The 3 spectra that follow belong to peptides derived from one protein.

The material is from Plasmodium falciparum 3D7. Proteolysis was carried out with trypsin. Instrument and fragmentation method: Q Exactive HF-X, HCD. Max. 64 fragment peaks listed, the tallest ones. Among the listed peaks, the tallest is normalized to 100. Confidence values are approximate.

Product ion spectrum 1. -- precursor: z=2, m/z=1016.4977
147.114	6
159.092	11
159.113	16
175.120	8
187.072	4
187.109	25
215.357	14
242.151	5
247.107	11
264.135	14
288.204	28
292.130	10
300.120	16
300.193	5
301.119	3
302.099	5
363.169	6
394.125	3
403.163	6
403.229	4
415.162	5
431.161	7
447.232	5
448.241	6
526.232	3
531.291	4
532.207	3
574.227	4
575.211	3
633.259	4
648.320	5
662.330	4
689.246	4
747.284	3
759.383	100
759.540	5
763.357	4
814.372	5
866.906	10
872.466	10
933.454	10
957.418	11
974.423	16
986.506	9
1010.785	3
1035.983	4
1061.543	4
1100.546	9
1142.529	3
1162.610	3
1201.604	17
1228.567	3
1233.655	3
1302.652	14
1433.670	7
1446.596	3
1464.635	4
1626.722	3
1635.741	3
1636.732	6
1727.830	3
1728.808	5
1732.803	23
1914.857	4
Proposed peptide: SVIPSDMTTNNIPMQDIR [99%]
Annotation: 159.113 [a2], 175.120 [y1], 187.109 [b2], 288.204 [y2], 300.120 [int(PSD)], 300.193 [b3], 403.229 [y3], 431.161 [int(PSDM)], 531.291 [y4], 532.207 [int(PSDMT)], 633.259 [int(PSDMTT)], 662.330 [y5], 759.383 [y6], 866.906 [y15²⁺], 872.466 [y7], 986.506 [y8], 1100.546 [y9], 1142.529 [b11-H2O], 1201.604 [y10], 1302.652 [y11], 1635.741 [y14], 1732.803 [y15]

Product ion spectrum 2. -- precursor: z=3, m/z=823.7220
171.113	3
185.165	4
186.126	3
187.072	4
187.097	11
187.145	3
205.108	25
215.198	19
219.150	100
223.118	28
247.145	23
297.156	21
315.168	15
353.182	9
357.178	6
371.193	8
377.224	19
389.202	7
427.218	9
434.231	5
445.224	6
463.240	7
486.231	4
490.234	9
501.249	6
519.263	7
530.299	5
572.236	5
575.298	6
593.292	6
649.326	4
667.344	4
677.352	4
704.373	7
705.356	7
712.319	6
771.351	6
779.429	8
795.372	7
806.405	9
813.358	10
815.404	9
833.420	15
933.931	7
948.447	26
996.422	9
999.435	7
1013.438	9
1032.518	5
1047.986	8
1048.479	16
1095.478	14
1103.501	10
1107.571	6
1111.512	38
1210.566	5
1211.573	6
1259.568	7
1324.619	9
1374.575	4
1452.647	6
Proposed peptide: FVQDLYNHQNVYDENNVVMK [99%]
Annotation: 219.150 [a2], 247.145 [b2], 357.178 [int(QDL)], 377.224 [y3], 490.234 [b4], 704.373 [y6], 795.372 [y13²⁺], 815.404 [y7-H2O], 833.420 [y7], 933.931 [y15²⁺], 948.447 [y8], 1047.986 [y17²⁺], 1048.479 [y17²⁺ isotope], 1103.501 [y18-NH3²⁺], 1111.512 [y9], 1210.566 [y10], 1211.573 [y10 isotope], 1259.568 [b10], 1324.619 [y11]

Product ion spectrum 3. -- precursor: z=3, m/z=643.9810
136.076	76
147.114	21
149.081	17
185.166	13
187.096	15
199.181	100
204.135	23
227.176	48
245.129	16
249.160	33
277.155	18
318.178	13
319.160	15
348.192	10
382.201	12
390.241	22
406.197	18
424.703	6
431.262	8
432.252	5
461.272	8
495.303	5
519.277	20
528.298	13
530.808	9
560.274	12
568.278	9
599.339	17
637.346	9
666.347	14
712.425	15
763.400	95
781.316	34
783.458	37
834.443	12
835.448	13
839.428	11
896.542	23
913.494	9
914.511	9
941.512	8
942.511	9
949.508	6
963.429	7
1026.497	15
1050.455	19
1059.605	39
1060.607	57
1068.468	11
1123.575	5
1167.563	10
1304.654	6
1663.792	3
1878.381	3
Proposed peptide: KGEYMDGISSVPFLSDGK [99%]
Annotation: 136.076 [imm. Y], 147.114 [y1], 149.081 [b3-H2O²⁺], 204.135 [y2], 319.160 [y3], 348.192 [int(FLS)], 382.201 [y7²⁺], 406.197 [y4], 519.277 [y5], 560.274 [int(PFLSD)], 666.347 [y6], 763.400 [y7], 781.316 [b7], 949.508 [y9], 963.429 [b9-H2O], 1050.455 [b10-H2O], 1068.468 [b10], 1304.654 [y13-NH3]

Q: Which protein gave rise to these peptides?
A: Protein CINCH (PF3D7_0407800, Q9U0K8).